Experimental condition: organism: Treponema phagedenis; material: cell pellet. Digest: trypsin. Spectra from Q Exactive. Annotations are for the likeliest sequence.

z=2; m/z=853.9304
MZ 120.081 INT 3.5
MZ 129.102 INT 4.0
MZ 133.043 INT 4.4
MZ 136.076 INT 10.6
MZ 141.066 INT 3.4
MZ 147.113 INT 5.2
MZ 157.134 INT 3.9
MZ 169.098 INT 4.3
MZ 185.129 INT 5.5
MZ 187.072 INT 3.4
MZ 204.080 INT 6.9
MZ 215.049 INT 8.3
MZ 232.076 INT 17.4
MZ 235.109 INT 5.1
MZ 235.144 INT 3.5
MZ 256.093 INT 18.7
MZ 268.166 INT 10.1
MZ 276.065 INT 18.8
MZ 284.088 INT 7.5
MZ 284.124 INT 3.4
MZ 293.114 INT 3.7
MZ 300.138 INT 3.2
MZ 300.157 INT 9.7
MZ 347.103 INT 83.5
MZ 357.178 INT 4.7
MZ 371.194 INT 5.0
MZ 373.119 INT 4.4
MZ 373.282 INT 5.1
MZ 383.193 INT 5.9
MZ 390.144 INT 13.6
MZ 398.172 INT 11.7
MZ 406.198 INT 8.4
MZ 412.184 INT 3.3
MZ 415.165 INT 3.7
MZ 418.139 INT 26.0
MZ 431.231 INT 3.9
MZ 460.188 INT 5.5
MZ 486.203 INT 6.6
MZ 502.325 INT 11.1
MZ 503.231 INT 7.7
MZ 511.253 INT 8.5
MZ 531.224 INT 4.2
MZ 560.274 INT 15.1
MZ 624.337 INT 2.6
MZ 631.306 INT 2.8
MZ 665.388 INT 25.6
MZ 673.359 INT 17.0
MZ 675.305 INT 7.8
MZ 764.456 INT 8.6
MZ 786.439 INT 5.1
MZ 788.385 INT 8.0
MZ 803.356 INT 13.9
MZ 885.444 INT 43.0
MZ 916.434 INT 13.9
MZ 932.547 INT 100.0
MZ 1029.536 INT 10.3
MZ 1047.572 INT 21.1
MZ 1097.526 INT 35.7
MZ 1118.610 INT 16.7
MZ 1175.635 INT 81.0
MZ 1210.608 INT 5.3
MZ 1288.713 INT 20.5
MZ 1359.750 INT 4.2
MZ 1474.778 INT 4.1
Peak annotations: 147.11 -> y1, 373.28 -> y3, 502.33 -> y4, 665.39 -> y5, 764.46 -> y6, 932.55 -> y8, 1047.57 -> y9, 1118.61 -> y10, 1175.64 -> y11, 1288.71 -> y12, 1359.75 -> y13, 1474.78 -> y14, 232.08 -> b2, 347.10 -> b3, 418.14 -> b4, 531.22 -> b5, 129.10 -> y1-H2O, 204.08 -> a2, 390.14 -> a4, 503.23 -> a5, 157.13 -> int(AL-CO), 169.10 -> int(PA), 185.13 -> int(AL), 187.07 -> int(DA), 268.17 -> int(PAV), 276.07 -> int(C[Carbamidomethyl]D), 284.12 -> int(ADP), 293.11 -> int(YE), 300.16 -> int(DAL), 357.18 -> int(DALG), 383.19 -> int(DPAV), 406.20 -> int(YEL), 431.23 -> int(PAVY), 460.19 -> int(C[Carbamidomethyl]DAL), 560.27 -> int(PAVYE), 673.36 -> int(PAVYEL), 133.04 -> immonium C(cam), 136.08 -> immonium Y
Likeliest peptide: AC[Carbamidomethyl]DALGADPAVYELLK at M+1 (very likely)
Mods: carbamidomethylation on C2
Chemical formula: C75H120N18O25S
Calculated monoisotopic mass: 1704.8393 Da
Further peaks fit a co-eluting peptide: SFYVLPDPLEEQNR, 2+, precursor 853.92. Ions: 235.11 -> b2, 398.17 -> b3, 675.31 -> y5, 788.39 -> y6, 885.44 -> y7, 1097.53 -> y9, 1210.61 -> y10